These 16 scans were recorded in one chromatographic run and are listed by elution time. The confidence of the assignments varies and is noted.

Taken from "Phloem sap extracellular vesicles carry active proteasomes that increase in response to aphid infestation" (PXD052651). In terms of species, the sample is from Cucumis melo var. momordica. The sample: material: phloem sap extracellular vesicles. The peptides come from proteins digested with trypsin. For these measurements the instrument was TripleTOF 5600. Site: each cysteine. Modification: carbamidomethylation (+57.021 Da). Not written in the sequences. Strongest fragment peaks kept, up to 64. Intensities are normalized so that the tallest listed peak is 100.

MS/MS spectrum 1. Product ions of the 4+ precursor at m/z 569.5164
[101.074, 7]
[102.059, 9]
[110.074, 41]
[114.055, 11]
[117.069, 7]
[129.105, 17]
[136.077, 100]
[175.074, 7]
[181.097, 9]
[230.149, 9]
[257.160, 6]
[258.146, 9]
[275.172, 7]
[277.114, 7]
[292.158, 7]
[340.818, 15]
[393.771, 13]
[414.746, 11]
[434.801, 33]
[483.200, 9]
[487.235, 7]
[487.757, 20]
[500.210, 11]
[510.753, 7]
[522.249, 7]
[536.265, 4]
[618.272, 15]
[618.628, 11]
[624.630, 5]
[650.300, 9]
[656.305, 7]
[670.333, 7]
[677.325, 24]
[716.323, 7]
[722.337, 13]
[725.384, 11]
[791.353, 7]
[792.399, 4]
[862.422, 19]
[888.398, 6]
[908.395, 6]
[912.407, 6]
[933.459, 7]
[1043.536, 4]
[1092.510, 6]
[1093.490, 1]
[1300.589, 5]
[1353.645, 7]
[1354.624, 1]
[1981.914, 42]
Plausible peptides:
1. [Acetyl]-AYQQCTKPADHAHGQHQQK (90%)
Formula: C95H143N33O31S
Backbone bonds with an ion: 6 of 18
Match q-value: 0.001
Taxon: Cucumis melo
Neutral mass: 2274.036 Da
Matched peaks: 110.074 is immonium H; 114.055 is b1; 136.077 is immonium Y; 230.149 is int. TK; 257.160 is y2-H2O; 258.146 is y2-NH3; 275.172 is y2; 277.114 is b2; 487.235 is int. CTKP; 677.325 is y12++; 862.422 is y7; 933.459 is y8; 1353.645 is y12; 1981.914 is y17-NH3

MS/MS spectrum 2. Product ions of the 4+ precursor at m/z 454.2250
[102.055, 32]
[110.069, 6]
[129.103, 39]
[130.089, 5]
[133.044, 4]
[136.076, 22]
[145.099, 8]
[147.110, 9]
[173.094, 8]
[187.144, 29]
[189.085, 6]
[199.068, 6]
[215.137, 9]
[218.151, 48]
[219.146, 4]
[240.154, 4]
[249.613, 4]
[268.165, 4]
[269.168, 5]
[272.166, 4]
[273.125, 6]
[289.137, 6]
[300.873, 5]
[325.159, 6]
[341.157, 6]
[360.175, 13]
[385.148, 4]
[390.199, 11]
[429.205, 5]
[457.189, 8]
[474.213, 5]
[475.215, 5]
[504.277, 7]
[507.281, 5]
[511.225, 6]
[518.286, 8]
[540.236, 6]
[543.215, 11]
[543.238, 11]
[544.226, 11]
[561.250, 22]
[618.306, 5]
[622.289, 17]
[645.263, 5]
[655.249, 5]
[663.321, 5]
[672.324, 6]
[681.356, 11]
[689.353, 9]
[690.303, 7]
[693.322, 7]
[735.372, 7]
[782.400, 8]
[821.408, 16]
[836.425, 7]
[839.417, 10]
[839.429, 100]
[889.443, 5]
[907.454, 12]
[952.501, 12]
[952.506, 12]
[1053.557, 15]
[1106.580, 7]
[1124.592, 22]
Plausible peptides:
1. CKANSEATLGTYKGDAK (99%)
Formula: C75H124N22O28S
Backbone bonds with an ion: 14 of 16
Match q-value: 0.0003
Taxon: Cucumis melo
Neutral mass: 1812.871 Da
Matched peaks: 102.055 is immonium E; 129.103 is y1-H2O; 130.089 is y1-NH3; 133.044 is a1; 136.076 is immonium Y; 147.110 is y1; 218.151 is y2; 289.137 is b2; 360.175 is b3; 390.199 is y4; 457.189 is b4-NH3; 474.213 is b4; 518.286 is y5; 543.238 is b5-H2O; 544.226 is b5-NH3; 561.250 is b5; 618.306 is y12-H2O++; 681.356 is y6; 782.400 is y7; 821.408 is y8-H2O; 839.429 is y8; 952.506 is y9; 1053.557 is y10; 1106.580 is y11-H2O; 1124.592 is y11

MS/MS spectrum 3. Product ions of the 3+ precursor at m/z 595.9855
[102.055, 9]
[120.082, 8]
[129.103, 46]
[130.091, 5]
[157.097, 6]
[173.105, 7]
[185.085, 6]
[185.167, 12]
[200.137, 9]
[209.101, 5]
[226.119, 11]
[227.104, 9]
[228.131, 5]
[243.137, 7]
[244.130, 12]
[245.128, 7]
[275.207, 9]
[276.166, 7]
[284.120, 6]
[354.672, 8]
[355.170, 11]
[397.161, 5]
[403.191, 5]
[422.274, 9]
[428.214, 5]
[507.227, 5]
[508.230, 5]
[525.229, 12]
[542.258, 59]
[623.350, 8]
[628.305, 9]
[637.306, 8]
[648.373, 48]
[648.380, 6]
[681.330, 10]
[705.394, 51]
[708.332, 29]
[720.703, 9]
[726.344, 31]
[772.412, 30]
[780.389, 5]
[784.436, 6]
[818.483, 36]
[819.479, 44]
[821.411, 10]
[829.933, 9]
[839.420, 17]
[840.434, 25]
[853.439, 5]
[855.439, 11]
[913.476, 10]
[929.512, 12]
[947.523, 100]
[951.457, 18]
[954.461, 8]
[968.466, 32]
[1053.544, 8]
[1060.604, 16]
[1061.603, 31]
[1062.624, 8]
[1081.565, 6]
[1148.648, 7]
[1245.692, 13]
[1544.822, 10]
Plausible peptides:
1. KDPSNPSIELGPEFKK (99%)
Formula: C80H128N20O26
Backbone bonds with an ion: 11 of 15
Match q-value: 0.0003
Taxon: Cucumis melo
Neutral mass: 1784.935 Da
Matched peaks: 102.055 is immonium E; 120.082 is immonium F; 129.103 is y1-H2O; 226.119 is b2-H2O; 227.104 is b2-NH3; 244.130 is b2; 275.207 is y2; 276.166 is y4++; 354.672 is b7-H2O++; 422.274 is y3; 428.214 is b4; 525.229 is b5-NH3; 542.258 is b5; 648.373 is y5; 705.394 is y6; 708.332 is b7-H2O; 726.344 is b7; 818.483 is y7; 821.411 is b8-H2O; 839.420 is b8; 929.512 is y8-H2O; 947.523 is y8; 951.457 is b9-NH3; 968.466 is b9; 1060.604 is y9; 1081.565 is b10

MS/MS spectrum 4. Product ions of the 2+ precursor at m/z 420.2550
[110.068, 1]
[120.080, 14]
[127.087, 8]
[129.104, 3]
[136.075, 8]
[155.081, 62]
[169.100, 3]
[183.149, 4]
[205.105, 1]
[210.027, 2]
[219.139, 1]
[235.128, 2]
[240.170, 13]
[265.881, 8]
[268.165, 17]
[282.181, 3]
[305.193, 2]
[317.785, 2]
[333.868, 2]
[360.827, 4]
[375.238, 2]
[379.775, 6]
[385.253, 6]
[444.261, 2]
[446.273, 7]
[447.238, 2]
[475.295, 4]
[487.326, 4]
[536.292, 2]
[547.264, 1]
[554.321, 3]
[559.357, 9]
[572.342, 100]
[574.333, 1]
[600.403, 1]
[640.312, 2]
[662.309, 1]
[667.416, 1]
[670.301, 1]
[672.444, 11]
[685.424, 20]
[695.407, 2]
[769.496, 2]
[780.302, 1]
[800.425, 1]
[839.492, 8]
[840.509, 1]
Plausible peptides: no peptide assigned
Neutral mass: 838.495 Da

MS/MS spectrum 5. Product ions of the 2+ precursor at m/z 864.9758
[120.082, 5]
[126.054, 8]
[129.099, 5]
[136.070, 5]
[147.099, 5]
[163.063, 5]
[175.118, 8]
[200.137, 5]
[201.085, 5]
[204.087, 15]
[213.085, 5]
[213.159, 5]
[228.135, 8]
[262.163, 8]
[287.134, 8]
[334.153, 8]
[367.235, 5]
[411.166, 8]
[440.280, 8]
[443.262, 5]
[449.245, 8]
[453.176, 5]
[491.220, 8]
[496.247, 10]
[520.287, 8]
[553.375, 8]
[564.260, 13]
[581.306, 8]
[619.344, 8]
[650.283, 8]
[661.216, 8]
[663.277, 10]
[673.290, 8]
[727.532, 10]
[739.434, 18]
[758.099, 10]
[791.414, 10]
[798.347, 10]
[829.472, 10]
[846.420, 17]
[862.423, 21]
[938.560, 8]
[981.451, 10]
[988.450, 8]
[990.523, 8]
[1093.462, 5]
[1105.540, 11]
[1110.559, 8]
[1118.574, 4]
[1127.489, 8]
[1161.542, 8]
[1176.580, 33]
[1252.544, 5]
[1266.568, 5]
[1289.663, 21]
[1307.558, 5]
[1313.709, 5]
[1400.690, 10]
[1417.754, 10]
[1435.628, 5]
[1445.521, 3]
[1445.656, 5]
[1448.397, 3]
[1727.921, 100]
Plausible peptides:
1. LVVQLADKAQVCTQR (99%)
Formula: C73H129N23O23S
Backbone bonds with an ion: 9 of 14
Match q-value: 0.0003
Taxon: Cucumis melo
Neutral mass: 1727.937 Da
Matched peaks: 175.118 is y1; 213.159 is b2; 440.280 is b4; 553.375 is b5; 564.260 is y4; 739.434 is b7; 862.423 is y7; 938.560 is b9; 990.523 is y8; 1105.540 is y9; 1176.580 is y10; 1289.663 is y11; 1400.690 is y12-NH3

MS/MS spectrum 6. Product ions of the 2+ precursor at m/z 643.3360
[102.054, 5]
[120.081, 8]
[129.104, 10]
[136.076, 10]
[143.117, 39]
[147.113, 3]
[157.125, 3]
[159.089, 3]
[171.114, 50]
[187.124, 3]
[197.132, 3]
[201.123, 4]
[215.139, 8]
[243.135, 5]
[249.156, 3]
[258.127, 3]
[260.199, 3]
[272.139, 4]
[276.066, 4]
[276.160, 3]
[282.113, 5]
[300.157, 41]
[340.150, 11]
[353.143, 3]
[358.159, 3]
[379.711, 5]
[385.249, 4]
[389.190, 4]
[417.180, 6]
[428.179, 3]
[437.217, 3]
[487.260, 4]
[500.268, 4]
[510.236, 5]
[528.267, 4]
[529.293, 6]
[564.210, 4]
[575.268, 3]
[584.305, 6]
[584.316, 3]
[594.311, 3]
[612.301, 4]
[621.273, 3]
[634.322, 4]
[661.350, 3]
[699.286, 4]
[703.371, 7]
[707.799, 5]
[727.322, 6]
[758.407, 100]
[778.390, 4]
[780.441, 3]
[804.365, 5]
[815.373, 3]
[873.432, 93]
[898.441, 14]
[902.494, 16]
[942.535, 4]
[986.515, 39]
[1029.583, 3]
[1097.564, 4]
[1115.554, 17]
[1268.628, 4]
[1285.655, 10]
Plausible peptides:
1. GLEIDPSNEALK (99%)
Formula: C55H92N14O21
Backbone bonds with an ion: 7 of 11
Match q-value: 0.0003
Taxon: Cucumis melo
Neutral mass: 1284.657 Da
Matched peaks: 102.054 is immonium E; 129.104 is y1-H2O; 143.117 is a2; 147.113 is y1; 171.114 is b2; 215.139 is int. LE-CO; 243.135 is int. LE; 260.199 is y2; 300.157 is b3; 340.150 is int. EID-H2O; 358.159 is int. EID; 379.711 is y7++; 428.179 is int. PSNE; 437.217 is y8++; 528.267 is b5; 612.301 is int. PSNEAL; 634.322 is precursor-H2O++; 661.350 is y6; 758.407 is y7; 873.432 is y8; 986.515 is y9; 1097.564 is y10-H2O; 1115.554 is y10

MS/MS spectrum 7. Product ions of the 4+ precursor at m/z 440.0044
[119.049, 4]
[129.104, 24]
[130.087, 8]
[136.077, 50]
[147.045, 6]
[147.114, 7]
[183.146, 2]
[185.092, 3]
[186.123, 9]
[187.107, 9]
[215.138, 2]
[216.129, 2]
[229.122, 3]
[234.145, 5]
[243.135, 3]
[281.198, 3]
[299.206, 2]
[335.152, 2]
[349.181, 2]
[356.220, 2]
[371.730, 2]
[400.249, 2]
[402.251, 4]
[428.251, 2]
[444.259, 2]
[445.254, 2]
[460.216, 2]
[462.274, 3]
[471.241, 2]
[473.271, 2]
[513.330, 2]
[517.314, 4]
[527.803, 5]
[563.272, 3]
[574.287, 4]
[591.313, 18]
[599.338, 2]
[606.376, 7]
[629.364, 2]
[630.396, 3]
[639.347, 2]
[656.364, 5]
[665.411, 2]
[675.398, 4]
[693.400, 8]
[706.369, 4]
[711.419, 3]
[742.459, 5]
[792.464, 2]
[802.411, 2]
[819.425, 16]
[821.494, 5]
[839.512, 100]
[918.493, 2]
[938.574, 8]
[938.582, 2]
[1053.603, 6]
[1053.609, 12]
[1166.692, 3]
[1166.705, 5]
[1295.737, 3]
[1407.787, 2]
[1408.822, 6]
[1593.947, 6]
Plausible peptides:
1. YGKLEIDVPIRAPASK (99%)
Formula: C80H133N21O23
Backbone bonds with an ion: 12 of 15
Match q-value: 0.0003
Taxon: Cucumis melo
Neutral mass: 1755.988 Da
Matched peaks: 129.104 is y1-H2O; 130.087 is y1-NH3; 136.077 is immonium Y; 147.114 is y1; 186.123 is int. GK; 215.138 is int. LE-CO; 234.145 is y2; 243.135 is int. LE; 299.206 is int. GKL; 349.181 is b3; 356.220 is int. LEI; 371.730 is y7++; 428.251 is int. GKLE; 444.259 is b4-H2O; 462.274 is b4; 473.271 is y5; 574.287 is b5-NH3; 591.313 is b5; 606.376 is int. PIRAPA; 629.364 is y6; 742.459 is y7; 802.411 is b7-NH3; 819.425 is b7; 821.494 is y8-H2O; 839.512 is y8; 918.493 is b8; 938.582 is y9; 1053.603 is y10; 1166.692 is y11; 1295.737 is y12; 1408.822 is y13; 1593.947 is y15

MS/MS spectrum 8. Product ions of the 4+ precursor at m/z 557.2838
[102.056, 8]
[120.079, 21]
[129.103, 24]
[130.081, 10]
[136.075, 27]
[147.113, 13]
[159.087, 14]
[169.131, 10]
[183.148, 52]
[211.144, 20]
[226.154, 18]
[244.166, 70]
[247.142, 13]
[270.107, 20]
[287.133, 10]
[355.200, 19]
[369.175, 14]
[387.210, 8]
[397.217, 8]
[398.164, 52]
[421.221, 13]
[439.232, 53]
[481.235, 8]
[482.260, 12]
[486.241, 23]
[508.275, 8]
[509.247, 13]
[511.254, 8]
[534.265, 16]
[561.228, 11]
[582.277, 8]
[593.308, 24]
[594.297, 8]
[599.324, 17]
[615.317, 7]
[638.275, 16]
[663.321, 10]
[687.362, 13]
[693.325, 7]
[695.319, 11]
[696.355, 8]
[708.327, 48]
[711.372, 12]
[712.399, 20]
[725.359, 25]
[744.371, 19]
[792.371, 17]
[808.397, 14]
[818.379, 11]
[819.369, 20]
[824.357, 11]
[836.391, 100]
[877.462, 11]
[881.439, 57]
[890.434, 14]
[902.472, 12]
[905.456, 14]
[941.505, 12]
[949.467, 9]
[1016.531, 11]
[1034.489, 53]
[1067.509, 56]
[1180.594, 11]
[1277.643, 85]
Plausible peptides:
1. KFYPGDQLPLWHEELEPK (99%)
Formula: C106H152N24O29
Backbone bonds with an ion: 11 of 17
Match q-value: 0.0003
Neutral mass: 2225.106 Da
Matched peaks: 102.056 is immonium E; 120.079 is immonium F; 129.103 is y1-H2O; 136.075 is immonium Y; 147.113 is y1; 183.148 is int. LP-CO; 211.144 is int. LP; 226.154 is y2-H2O; 244.166 is y2; 270.107 is int. PGD; 355.200 is y3-H2O; 398.164 is int. PGDQ; 421.221 is b3-H2O; 439.232 is b3; 534.265 is y8++; 593.308 is b5; 663.321 is int. PLWHE; 687.362 is y11-NH3++; 708.327 is b6; 744.371 is y6; 808.397 is y13-H2O++; 818.379 is b7-H2O; 819.369 is b7-NH3; 836.391 is b7; 881.439 is y7; 949.467 is b8; 1067.509 is y8; 1180.594 is y9; 1277.643 is y10

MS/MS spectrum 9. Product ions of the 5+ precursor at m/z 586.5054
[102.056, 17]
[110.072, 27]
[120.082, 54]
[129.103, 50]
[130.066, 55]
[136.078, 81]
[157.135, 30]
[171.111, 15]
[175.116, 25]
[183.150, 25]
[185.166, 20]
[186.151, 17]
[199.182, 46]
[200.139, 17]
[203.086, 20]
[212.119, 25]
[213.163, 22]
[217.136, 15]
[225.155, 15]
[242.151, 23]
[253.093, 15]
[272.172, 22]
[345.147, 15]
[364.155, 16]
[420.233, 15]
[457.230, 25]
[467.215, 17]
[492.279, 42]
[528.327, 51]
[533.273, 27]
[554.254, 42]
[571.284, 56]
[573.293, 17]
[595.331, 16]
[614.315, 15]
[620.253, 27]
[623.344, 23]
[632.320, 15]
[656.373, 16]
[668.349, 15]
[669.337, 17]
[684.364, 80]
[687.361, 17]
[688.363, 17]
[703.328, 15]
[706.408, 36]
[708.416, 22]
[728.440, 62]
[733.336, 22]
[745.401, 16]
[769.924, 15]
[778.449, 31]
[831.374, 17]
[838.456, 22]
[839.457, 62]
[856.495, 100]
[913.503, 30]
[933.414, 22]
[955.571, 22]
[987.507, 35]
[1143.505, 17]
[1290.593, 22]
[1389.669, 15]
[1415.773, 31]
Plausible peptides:
1. AKAEGNLPLYGFHDPESFVQSIQKPR (90%)
Formula: C133H202N36O39
Backbone bonds with an ion: 11 of 25
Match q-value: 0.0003
Taxon: Cucumis melo
Neutral mass: 2927.491 Da
Matched peaks: 102.056 is immonium E; 110.072 is immonium H; 120.082 is immonium F; 136.078 is immonium Y; 175.116 is y1; 200.139 is b2; 242.151 is int. IQ; 253.093 is int. HD; 272.172 is y2; 420.233 is y7-NH3++; 528.327 is y4; 554.254 is b6-NH3; 571.284 is b6; 595.331 is y10++; 656.373 is a7; 684.364 is b7; 728.440 is y6; 839.457 is y7-NH3; 856.495 is y7; 955.571 is y8; 1415.773 is y12

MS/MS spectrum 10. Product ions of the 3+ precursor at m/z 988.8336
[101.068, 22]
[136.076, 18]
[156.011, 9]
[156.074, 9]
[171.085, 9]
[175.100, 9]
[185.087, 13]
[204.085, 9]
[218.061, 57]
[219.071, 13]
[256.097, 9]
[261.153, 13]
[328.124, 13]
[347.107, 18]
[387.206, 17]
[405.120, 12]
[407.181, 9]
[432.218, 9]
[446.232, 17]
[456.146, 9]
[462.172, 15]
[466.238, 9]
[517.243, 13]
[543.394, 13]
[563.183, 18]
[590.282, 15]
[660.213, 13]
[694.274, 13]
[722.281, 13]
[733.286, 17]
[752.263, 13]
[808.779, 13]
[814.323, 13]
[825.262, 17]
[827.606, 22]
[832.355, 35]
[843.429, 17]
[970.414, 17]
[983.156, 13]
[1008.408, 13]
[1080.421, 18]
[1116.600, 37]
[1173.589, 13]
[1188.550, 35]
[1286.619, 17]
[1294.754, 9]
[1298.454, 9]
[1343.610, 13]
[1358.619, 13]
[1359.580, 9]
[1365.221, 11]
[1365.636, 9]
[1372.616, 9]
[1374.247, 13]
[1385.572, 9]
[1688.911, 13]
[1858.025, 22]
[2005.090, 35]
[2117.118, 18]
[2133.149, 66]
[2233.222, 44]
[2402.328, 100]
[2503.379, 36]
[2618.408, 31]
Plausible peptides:
1. GCEDTGLVQFAVTEYSNHEKRGLLIK (90%)
Formula: C129H206N36O42S
Backbone bonds with an ion: 10 of 25
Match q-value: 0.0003
Taxon: Cucumis melo
Neutral mass: 2963.479 Da
Matched peaks: 136.076 is immonium Y; 218.061 is b2; 347.107 is b3; 543.394 is y5; 563.183 is b5; 733.286 is b7; 832.355 is b8; 983.156 is precursor-NH3+++; 1116.600 is y19++; 1294.754 is y11; 1365.221 is y24-H2O++; 1374.247 is y24++; 1858.025 is y16; 2005.090 is y17; 2133.149 is y18; 2402.328 is y21; 2503.379 is y22; 2618.408 is y23

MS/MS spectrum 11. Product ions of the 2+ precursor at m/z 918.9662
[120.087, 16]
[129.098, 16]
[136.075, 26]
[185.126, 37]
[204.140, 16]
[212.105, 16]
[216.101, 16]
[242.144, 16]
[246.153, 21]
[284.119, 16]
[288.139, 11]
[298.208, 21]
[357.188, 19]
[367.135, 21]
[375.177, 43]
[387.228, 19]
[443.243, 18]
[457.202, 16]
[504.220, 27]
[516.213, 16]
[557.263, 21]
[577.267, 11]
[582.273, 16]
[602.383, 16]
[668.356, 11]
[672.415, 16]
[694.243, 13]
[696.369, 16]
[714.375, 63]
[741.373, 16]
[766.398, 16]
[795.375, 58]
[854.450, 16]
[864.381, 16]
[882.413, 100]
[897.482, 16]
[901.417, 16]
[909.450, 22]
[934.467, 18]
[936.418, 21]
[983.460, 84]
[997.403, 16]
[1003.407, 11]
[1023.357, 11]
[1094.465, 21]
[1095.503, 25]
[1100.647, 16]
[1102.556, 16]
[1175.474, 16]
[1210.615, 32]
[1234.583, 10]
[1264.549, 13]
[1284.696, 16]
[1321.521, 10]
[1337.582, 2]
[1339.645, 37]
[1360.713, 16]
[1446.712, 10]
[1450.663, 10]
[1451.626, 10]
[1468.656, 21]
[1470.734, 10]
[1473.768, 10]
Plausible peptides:
1. AIIAEENLTSPFDFNR (90%)
Formula: C82H125N21O27
Backbone bonds with an ion: 8 of 15
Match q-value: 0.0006
Taxon: Cucumis melo
Neutral mass: 1835.918 Da
Matched peaks: 185.126 is b2; 298.208 is b3; 741.373 is b7; 795.375 is y6; 854.450 is b8; 864.381 is y7-H2O; 882.413 is y7; 983.460 is y8; 1339.645 is y11; 1450.663 is y12-H2O; 1451.626 is y12-NH3; 1468.656 is y12

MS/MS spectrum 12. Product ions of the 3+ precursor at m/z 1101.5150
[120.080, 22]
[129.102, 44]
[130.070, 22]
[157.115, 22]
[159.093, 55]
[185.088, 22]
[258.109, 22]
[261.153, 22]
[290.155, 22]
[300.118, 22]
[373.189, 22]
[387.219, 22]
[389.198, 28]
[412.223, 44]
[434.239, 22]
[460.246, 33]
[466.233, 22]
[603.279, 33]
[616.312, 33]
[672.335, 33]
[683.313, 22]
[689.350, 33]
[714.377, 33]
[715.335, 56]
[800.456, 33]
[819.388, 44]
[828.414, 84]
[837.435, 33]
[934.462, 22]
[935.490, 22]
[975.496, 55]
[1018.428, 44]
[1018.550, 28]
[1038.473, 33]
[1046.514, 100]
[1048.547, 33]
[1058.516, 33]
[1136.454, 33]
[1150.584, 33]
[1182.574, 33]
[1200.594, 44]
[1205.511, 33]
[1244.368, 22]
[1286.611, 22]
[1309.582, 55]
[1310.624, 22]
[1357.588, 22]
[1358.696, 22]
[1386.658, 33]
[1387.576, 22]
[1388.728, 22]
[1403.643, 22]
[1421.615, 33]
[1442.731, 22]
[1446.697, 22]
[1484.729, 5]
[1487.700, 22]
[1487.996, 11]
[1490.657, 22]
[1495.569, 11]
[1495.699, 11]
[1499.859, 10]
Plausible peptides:
1. RDDVSAAIFAPGWVYESEQETDFQTAQNK (90%)
Formula: C145H212N38O51
Backbone bonds with an ion: 10 of 28
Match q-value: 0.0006
Taxon: Cucumis melo
Neutral mass: 3301.523 Da
Matched peaks: 120.080 is immonium F; 129.102 is y1-H2O; 159.093 is immonium W; 261.153 is y2; 460.246 is y4; 672.335 is y6-NH3; 689.350 is y6; 715.335 is b7; 819.388 is y7-NH3; 828.414 is b8; 975.496 is b9; 1046.514 is b10; 1182.574 is b12-H2O; 1200.594 is b12; 1309.582 is y11; 1386.658 is b13; 1421.615 is y12-NH3

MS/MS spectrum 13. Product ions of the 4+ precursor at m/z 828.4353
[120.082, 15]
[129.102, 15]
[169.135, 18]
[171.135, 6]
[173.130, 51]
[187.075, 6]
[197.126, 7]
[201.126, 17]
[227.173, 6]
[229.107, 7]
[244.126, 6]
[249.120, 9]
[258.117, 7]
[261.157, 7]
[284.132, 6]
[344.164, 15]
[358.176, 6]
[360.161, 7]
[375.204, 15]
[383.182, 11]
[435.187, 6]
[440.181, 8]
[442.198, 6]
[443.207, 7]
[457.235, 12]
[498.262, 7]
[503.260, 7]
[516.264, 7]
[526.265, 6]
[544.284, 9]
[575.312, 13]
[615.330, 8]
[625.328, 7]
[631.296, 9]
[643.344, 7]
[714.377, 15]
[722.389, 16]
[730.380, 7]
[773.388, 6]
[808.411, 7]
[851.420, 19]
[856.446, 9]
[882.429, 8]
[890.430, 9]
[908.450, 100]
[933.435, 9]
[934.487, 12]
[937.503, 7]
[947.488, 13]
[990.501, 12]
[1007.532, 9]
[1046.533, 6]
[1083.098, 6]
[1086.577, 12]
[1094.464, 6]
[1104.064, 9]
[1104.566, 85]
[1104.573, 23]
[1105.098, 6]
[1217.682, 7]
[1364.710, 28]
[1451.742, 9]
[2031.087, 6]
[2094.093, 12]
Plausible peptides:
1. TVTNQVSLERKPIGM[Oxidation]FFELPVGEFTVNNK (90%)
Formula: C149H236N38O45S
Backbone bonds with an ion: 12 of 28
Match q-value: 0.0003
Taxon: Cucumis melo
Neutral mass: 3309.712 Da
Matched peaks: 120.082 is immonium F; 129.102 is y1-H2O; 173.130 is a2; 201.126 is b2; 244.126 is y2-NH3; 261.157 is y2; 358.176 is y3-NH3; 375.204 is y3; 435.187 is int. GEFT; 457.235 is y4-NH3; 526.265 is b5-H2O; 544.284 is y10-NH3++; 575.312 is y5; 625.328 is b6-H2O; 643.344 is b6; 722.389 is y6; 730.380 is b7; 851.420 is y7; 890.430 is y8-H2O; 908.450 is y8; 990.501 is y9-NH3; 1007.532 is y9; 1086.577 is y10-H2O; 1104.064 is b19++; 1104.566 is y10; 1217.682 is y11; 2094.093 is b18

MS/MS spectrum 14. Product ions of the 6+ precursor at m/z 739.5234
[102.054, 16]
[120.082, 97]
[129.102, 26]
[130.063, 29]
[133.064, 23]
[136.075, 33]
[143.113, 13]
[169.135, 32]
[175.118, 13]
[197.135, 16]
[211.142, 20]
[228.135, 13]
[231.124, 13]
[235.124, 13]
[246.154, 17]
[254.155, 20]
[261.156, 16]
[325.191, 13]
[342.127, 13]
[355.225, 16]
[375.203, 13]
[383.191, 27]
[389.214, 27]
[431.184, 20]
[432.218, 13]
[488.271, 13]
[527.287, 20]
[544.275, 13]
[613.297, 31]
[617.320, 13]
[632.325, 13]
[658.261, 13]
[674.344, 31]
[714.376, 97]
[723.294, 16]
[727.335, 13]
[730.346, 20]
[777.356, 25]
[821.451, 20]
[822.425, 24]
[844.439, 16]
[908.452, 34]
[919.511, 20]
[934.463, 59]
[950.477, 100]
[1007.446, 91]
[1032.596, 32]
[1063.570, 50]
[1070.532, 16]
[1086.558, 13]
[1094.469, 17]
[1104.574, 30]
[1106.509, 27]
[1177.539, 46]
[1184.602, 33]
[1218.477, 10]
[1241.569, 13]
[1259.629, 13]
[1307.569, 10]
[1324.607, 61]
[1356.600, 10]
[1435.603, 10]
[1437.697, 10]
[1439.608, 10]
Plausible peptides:
1. KPIGMFFELPVGEFTVNNKGCEDTGLVQFAVTEYSNHEK (60%)
Neutral mass: 4431.097 Da
Matched peaks: 102.054 is immonium E; 120.082 is immonium F; 129.102 is y1-H2O; 136.075 is immonium Y; 375.203 is int. VQF; 383.191 is int. PVGE; 714.376 is b13-H2O++; 777.356 is y6; 821.451 is b7; 950.477 is b8; 1007.446 is y8; 1063.570 is b9; 1106.509 is y9; 1177.539 is y10; 1307.569 is y11-NH3; 1324.607 is y11

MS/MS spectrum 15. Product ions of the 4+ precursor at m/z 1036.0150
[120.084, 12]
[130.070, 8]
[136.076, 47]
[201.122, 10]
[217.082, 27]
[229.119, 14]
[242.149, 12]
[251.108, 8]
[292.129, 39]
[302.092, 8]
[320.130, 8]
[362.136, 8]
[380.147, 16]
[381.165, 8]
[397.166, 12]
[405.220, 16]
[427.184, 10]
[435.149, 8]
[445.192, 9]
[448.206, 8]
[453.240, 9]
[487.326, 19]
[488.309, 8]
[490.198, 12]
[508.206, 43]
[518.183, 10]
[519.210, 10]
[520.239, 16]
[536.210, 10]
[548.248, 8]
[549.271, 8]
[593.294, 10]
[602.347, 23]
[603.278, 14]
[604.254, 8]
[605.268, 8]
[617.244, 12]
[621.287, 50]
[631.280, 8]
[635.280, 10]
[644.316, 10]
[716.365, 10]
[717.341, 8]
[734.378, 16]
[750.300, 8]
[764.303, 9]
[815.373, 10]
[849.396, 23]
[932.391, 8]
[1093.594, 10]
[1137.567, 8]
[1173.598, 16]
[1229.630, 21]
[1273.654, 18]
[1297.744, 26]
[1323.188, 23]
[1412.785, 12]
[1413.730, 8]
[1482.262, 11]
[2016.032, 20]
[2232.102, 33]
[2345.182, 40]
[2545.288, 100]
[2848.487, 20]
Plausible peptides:
1. TDYQLIDISEDGFVSLLTDSGDTKDDLRLPTDDNLLK (90%)
Formula: C179H286N44O68
Backbone bonds with an ion: 17 of 36
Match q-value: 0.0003
Taxon: Cucumis melo
Neutral mass: 4140.031 Da
Matched peaks: 120.084 is immonium F; 136.076 is immonium Y; 201.122 is int. IS; 217.082 is b2; 229.119 is int. ID; 242.149 is int. QL; 292.129 is int. YQ; 362.136 is b3-H2O; 380.147 is b3; 445.192 is int. DISE; 487.326 is y4; 490.198 is b4-H2O; 508.206 is b4; 520.239 is int. DYQL; 593.294 is a5; 602.347 is y5; 603.278 is b5-H2O; 604.254 is b5-NH3; 621.287 is b5; 716.365 is b6-H2O; 717.341 is b6-NH3; 734.378 is b6; 849.396 is b7; 1229.630 is y22++; 1297.744 is y11; 1412.785 is y12; 1482.262 is y27++; 2016.032 is y18; 2232.102 is y20; 2345.182 is y21; 2545.288 is y23; 2848.487 is y26

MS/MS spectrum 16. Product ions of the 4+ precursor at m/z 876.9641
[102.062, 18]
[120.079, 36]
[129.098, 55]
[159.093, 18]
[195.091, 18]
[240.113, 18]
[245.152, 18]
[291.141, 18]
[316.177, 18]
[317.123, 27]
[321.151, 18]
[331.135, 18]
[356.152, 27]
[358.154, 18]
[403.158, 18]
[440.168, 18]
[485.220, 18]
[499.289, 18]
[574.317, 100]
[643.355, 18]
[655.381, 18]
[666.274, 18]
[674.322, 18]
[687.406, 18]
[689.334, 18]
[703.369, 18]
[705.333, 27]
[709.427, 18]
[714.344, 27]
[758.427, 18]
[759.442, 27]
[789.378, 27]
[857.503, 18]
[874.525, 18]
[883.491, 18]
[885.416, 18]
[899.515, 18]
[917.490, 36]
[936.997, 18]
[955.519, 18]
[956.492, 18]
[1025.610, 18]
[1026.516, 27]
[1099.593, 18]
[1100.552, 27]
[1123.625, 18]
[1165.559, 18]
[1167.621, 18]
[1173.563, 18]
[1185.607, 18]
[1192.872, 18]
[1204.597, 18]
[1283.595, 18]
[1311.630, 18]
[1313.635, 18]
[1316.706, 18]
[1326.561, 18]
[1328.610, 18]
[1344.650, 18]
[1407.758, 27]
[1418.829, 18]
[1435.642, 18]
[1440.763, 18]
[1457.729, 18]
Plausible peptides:
1. SKSEIENPQSPFLTLDMVDKFLNLALPVGSSK (60%)
Neutral mass: 3503.827 Da
Matched peaks: 120.079 is immonium F; 574.317 is y6; 687.406 is y7; 758.427 is y8; 885.416 is b8; 917.490 is y17++; 1344.650 is b12; 1407.758 is y26-NH3++; 1457.729 is b13